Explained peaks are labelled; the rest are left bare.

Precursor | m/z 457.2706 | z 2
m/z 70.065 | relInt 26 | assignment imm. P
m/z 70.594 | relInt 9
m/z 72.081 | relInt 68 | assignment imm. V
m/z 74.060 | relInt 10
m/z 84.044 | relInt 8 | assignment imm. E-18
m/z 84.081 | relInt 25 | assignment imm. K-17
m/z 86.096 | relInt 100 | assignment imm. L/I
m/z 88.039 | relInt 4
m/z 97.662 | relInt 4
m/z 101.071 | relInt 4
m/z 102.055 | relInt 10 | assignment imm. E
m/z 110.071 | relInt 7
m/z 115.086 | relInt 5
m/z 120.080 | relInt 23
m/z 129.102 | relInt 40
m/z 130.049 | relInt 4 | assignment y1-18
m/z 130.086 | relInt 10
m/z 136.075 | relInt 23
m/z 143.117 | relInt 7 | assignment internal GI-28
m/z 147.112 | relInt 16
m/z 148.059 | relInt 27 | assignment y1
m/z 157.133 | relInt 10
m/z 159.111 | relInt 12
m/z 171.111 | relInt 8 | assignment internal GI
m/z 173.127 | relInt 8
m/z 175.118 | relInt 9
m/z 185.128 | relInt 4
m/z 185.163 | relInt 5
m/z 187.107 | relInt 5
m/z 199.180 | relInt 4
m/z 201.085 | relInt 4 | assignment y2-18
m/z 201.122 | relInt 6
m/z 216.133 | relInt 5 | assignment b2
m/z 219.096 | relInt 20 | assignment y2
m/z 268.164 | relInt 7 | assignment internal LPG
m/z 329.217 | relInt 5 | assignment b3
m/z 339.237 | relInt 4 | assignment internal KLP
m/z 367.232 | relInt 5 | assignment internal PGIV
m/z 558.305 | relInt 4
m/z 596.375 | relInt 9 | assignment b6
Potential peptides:
1. SKLPGIVAE (confidence 0.98)
Calculated mass: 912.5280 Da | Precursor mass error: -1.5 ppm | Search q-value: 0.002 | Measured neutral mass: 912.527 Da | Peptide ends: one end was not made by the enzyme | Residues the ladder does not order: S1-K2, P4-I6

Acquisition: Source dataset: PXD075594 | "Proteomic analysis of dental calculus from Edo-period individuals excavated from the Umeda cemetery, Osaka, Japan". Recorded for this sample: organism: Homo sapiens; material: dental calculus (archaeological). The protein sample was treated with trypsin for digestion. The instrument in this experiment was Q Exactive Plus; ions were fragmented by HCD.